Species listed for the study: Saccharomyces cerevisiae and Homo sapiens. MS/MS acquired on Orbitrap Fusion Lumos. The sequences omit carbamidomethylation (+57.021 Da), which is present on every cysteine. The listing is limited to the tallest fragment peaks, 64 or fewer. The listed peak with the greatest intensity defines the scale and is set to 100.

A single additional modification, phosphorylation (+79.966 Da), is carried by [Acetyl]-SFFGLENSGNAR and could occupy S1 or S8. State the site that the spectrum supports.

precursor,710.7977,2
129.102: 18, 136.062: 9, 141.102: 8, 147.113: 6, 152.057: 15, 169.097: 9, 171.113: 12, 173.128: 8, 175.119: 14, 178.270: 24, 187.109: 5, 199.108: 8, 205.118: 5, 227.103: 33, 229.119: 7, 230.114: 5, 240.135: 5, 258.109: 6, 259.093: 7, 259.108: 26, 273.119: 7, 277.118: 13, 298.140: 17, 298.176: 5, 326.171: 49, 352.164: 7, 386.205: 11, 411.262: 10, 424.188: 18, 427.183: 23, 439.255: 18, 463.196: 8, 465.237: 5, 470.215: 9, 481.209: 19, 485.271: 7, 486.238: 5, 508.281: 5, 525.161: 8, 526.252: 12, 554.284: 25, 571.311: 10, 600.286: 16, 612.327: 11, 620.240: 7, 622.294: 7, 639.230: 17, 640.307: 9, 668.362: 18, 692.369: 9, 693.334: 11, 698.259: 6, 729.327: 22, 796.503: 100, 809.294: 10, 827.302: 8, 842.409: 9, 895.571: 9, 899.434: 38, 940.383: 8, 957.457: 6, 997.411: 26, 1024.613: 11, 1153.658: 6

site: S8 | peptide: [Acetyl]-SFFGLENS[Phospho]GNAR. S8 fits b3 at 424.188, b4 at 481.209 and y9 at 997.411; the alternative, S1, fails to.

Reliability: confident
Identified fragments:
| m/z | ion |
|---|---|
| 175.119 | y1 |
| 259.108 | b2-H2O |
| 277.118 | b2 |
| 352.164 | internal-FFG |
| 424.188 | b3 |
| 463.196 | b4-H2O |
| 481.209 | b4 |
| 486.238 | y5-H3PO4 |
| 600.286 | y6-H3PO4 |
| 698.259 | y6 |
| 729.327 | y7-H3PO4 |
| 809.294 | y7-H2O |
| 827.302 | y7 |
| 842.409 | y8-H3PO4 |
| 899.434 | y9-H3PO4 |
| 940.383 | y8 |
| 997.411 | y9 |